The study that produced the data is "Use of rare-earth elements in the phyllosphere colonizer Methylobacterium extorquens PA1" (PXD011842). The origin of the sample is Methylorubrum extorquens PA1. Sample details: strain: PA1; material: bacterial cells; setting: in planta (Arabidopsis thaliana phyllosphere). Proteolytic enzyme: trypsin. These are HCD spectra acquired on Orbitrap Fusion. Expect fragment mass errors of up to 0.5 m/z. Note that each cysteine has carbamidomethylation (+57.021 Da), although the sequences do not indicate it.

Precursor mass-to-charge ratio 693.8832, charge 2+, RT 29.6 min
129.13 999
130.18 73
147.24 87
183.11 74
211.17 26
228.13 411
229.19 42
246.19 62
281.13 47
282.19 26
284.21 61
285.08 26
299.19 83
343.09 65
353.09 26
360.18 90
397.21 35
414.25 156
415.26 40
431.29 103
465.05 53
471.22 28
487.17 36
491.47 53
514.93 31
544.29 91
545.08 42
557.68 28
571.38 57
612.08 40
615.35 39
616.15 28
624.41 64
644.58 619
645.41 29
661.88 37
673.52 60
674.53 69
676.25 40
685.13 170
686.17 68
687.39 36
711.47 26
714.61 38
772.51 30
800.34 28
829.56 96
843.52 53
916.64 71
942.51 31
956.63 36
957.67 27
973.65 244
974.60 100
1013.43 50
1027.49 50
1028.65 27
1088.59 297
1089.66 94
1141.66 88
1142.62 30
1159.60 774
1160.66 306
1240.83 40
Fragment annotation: 129.13 = y1-H2O; 147.24 = y1; 211.17 = b2-NH3; 228.13 = b2; 246.19 = y2; 281.13 = b3-H2O; 299.19 = b3; 360.18 = y3; 397.21 = b4-NH3; 414.25 = b4; 431.29 = y4; 471.22 = b5; 544.29 = y5; 615.35 = b7; 644.58 = y13^2; 673.52 = y6; 685.13 = parent-H2O^2; 714.61 = b8; 772.51 = y7; 829.56 = y8; 843.52 = b9; 916.64 = y9; 973.65 = y10; 974.60 = y10 isotope; 1027.49 = b11; 1028.65 = b11 isotope; 1088.59 = y11; 1089.66 = y11 isotope; 1141.66 = b12; 1159.60 = y12; 1160.66 = y12 isotope; 1240.83 = b13
Matches:
1) VKADGSGVELANVK - 99%
Modified residues: none | Calculated monoisotopic mass: 1385.7514 Da | Error: +0.3 ppm | Bonds covered: 13 of 13 | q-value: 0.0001 | Observed mass: 1385.752 Da | Order not shown by the fragments: none